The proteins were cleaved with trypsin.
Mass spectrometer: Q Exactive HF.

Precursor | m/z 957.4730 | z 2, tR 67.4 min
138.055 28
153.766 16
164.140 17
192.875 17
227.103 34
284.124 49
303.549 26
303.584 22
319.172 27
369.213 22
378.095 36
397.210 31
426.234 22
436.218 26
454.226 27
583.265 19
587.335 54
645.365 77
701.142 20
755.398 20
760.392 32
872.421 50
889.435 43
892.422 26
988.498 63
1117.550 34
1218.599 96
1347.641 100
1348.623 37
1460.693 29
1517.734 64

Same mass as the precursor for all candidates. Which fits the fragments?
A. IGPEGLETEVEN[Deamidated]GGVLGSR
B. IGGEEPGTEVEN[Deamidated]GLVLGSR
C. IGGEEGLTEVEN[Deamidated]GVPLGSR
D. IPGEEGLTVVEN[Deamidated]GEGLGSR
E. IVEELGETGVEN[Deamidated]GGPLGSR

A - IGPEGLETEVEN[Deamidated]GGVLGSR. Matching the b and y ions to the spectrum gives 12 for A, 3 for B, 2 for C, 6 for D and 1 for E.

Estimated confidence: confident
Annotation: 319.172 [y3] | 645.365 [y7] | 760.392 [y8] | 889.435 [y9] | 988.498 [y10] | 1117.550 [y11] | 1218.599 [y12] | 1347.641 [y13] | 1517.734 [y15] | 872.421 [y17++] | 397.210 [b4] | 454.226 [b5] | 892.422 [y18-NH3++] | 436.218 [b5-H2O] | 369.213 [a4] | 426.234 [a5] | 227.103 [int PE] | 284.124 [int GPE]